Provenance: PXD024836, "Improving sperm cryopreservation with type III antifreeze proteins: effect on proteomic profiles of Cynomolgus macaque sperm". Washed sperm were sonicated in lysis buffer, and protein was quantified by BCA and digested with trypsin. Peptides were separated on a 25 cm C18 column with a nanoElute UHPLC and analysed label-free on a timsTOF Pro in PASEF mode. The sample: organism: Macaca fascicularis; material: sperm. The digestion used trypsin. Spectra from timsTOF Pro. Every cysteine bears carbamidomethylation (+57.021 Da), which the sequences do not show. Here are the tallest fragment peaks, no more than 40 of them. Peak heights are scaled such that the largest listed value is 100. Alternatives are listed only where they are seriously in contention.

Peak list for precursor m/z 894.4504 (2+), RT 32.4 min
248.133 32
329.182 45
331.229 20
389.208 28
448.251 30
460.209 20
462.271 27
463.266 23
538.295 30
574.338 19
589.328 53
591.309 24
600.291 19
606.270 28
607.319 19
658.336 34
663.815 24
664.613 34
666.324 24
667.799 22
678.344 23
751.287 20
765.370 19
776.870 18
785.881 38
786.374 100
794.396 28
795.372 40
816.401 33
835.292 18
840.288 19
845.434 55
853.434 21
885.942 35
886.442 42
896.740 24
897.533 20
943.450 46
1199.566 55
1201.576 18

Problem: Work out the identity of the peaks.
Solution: 329.182: b3, 331.229: y3, 462.271: y4, 589.328: b5, 591.309: y5, 600.291: y10(2+), 663.815: b11(2+), 678.344: y6, 776.870: b13-H2O(2+), 785.881: b13(2+), 794.396: y13(2+), 845.434: b7, 885.942: prec-NH3(2+), 886.442: prec-NH3(2+) iso1, 943.450: y8, 1199.566: y10

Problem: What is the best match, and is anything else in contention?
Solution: SLQFLQQQHSEMLAK (prob. 0.99)

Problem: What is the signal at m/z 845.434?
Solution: m/z: 845.434 | Ion: b7 | Description: the first 7 residues (SLQFLQQ), charge 1+